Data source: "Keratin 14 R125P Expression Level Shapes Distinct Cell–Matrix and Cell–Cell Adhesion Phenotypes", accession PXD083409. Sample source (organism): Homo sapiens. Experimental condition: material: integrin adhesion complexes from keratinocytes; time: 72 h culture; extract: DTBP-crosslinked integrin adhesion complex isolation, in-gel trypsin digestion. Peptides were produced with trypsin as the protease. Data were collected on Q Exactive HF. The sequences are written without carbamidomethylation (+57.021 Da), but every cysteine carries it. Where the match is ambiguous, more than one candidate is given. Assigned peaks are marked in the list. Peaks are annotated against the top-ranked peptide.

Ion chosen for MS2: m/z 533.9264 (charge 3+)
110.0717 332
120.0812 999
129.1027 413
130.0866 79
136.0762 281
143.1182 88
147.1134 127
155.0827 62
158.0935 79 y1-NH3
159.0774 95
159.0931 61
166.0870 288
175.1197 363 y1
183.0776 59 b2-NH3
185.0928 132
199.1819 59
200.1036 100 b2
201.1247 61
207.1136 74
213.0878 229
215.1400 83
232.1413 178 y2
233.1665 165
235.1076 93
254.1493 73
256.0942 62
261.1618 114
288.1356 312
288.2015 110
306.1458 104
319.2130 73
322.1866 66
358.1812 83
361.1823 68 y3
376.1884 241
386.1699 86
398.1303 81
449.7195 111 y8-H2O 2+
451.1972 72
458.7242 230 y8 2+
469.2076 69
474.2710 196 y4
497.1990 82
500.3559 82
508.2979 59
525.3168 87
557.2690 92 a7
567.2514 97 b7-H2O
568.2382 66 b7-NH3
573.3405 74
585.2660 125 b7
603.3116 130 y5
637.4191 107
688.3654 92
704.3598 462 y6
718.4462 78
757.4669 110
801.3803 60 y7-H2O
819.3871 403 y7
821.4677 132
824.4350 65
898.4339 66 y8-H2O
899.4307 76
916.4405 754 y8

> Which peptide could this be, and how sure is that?
AQGGDGVVPDTELEGR
Confidence in the match: very high, 99%